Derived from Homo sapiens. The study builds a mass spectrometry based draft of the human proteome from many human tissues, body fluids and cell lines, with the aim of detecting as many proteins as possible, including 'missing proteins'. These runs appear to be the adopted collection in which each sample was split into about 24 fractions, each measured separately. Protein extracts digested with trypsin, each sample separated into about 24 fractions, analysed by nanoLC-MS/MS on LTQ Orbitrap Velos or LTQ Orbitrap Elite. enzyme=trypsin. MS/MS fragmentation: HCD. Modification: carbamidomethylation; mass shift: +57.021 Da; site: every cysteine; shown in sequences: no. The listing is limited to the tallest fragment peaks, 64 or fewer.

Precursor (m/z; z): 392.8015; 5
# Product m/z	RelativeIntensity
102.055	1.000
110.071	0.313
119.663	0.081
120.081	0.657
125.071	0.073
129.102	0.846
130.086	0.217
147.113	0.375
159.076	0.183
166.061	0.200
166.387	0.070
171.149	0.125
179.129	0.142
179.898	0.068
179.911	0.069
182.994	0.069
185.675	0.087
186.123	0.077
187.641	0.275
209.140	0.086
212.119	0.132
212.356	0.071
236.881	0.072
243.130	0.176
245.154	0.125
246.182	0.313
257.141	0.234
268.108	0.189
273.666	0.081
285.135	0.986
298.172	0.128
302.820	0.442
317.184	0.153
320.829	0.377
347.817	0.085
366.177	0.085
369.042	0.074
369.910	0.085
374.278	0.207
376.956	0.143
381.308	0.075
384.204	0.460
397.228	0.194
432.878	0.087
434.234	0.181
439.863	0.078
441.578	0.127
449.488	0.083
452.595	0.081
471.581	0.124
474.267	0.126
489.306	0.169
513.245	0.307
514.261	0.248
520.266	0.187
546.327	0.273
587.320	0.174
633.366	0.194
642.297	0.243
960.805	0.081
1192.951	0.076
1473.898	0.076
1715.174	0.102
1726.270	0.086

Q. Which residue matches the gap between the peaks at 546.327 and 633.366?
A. Subtraction gives 87.039, which matches the residue mass of serine (S) (87.032).

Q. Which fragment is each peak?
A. {"y1 +K": 147.11, "y2 +V": 246.18, "y3 +K": 374.28, "y3++": 187.64, "y4 +N(deam)": 489.31, "y4++": 245.15, "y5 +G": 546.33, "y5++": 273.67, "y6 +S": 633.37, "y6++": 317.18, "y9++ +KDA": 474.27, "y12+++ +GKG": 397.23, "b2 +FH": 285.14, "b3 +V": 384.20, "b4 +E": 513.25, "b5 +E": 642.30, "y1-H2O": 129.10, "y1-NH3": 130.09, "y3-NH3++": 179.13, "a2": 257.14, "int. AS": 159.08, "int. GK": 186.12, "int. HVE": 366.18, "imm(E)": 102.06, "imm(H)": 110.07, "imm(F)": 120.08}

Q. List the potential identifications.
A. {"FHVEEEGKGKDASGN(deam)KVK": "confident"}